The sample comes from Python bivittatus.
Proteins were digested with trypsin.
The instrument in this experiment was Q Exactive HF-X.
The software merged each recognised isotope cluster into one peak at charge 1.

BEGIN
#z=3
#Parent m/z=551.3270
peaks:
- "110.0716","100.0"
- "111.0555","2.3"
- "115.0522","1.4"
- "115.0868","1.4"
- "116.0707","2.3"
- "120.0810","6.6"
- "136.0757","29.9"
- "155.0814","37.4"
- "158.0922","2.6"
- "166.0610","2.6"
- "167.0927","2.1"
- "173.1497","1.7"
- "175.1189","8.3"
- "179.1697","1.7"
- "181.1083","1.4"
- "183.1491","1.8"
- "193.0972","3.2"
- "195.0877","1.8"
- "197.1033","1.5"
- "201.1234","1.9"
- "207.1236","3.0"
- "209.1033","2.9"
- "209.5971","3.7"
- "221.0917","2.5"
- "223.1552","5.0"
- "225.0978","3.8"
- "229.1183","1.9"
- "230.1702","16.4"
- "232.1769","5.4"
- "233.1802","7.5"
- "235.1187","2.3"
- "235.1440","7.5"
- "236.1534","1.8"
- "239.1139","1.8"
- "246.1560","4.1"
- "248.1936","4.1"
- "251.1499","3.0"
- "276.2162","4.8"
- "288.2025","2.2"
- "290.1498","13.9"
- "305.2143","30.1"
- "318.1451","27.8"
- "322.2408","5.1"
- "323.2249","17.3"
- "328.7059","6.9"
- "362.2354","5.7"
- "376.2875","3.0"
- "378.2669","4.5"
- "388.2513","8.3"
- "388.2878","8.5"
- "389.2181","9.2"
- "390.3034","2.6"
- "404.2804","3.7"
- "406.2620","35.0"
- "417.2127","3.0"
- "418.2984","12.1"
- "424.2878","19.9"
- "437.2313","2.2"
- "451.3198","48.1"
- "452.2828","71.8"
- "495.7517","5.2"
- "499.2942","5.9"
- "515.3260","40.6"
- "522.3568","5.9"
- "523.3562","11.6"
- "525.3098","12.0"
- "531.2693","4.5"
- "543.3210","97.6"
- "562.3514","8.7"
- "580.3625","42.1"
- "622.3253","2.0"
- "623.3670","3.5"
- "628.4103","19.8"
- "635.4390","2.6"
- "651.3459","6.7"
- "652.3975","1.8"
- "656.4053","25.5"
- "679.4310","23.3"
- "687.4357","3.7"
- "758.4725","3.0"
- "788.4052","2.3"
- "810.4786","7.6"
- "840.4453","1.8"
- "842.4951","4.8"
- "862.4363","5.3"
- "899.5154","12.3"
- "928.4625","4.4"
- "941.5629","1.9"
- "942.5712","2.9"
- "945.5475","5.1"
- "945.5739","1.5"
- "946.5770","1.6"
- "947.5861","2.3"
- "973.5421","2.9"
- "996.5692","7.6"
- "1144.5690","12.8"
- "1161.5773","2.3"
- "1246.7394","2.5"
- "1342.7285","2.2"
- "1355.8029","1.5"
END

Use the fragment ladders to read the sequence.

From precursor m/z 551.3270 and charge 3+, the neutral mass comes to 1650.959 Da.

y series, C-terminal residue first, counted from water plus a proton (19.018):
y1 451.3198: +432.3020 = K(+304.21)
y2 580.3625: +129.0427 = E
y3 679.4310: +99.0685 = V
y4 842.4951: +163.0641 = Y
y5 899.5154: +57.0203 = G
y6 996.5692: +97.0538 = P
Subtracting the last y ion from MH+: 655.40 = a gap that this step does not resolve

b series, N-terminal residue first, counted from a proton (1.007):
b1 406.2620: +405.2547 = T with the terminal +304.21
b2 543.3210: +137.0590 = H
b3 656.4053: +113.0843 = L/I
b5 810.4786: +154.0733 = a gap, perhaps G + P
b6 973.5421: +163.0635 = Y
MH+ - H2O - last b ion: 660.41 = a gap that this step does not resolve

[+304.2071]-THLPGYVEK[+304.2071] is the matched peptide, and its calculated mass is 1650.959 Da. The steps do not tell L from I, so the letters chosen there are not shown by the ladders.

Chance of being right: 99%
Peak identities:
m/z 451.32: y_1
m/z 580.36: y_2
m/z 679.43: y_3
m/z 842.50: y_4
m/z 899.52: y_5
m/z 996.57: y_6
m/z 406.26: b_1
m/z 543.32: b_2
m/z 656.41: b_3
m/z 328.71: b_3++
m/z 810.48: b_5
m/z 973.54: b_6
m/z 562.35: y_2-H2O
m/z 525.31: b_2-H2O
m/z 378.27: a_1
m/z 515.33: a_2
m/z 628.41: a_3
m/z 945.55: a_6
m/z 155.08: internal PG
m/z 193.10: internal GY-CO
m/z 201.12: internal VE-CO
m/z 221.09: internal GY
m/z 223.16: internal HL-CO
m/z 229.12: internal VE
m/z 251.15: internal HL
m/z 318.15: internal PGY
m/z 417.21: internal PGYV
m/z 110.07: Imm-H
m/z 136.08: Imm-Y
m/z 305.21: cleaved tag